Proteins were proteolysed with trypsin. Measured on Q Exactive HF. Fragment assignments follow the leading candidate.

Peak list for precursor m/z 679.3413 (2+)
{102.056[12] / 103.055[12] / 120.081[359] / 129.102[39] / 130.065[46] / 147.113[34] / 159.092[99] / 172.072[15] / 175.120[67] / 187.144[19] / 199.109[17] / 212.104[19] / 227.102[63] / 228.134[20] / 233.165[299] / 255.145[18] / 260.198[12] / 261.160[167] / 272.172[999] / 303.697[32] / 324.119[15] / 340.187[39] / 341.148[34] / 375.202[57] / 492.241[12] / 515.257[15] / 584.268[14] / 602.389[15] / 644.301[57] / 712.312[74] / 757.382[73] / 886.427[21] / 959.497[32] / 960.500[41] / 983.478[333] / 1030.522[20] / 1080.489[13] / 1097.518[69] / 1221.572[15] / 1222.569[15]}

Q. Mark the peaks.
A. 102.06 = immonium E, 120.08 = immonium F, 175.12 = y1, 199.11 = internal-PE-CO, 212.10 = internal-NP, 227.10 = internal-PE, 228.13 = internal-LN, 233.17 = a2, 255.15 = y2-NH3, 261.16 = b2, 272.17 = y2, 340.19 = internal-PEI, 341.15 = internal-NPE, 375.20 = b3, 492.24 = y8 2+, 515.26 = y4, 584.27 = b5-NH3, 644.30 = y5, 712.31 = internal-PEIEQD, 757.38 = y6, 886.43 = y7, 983.48 = y8, 1080.49 = y9-NH3, 1097.52 = y9

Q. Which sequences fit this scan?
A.
* FLNPEIEQDPR (confidence 99%)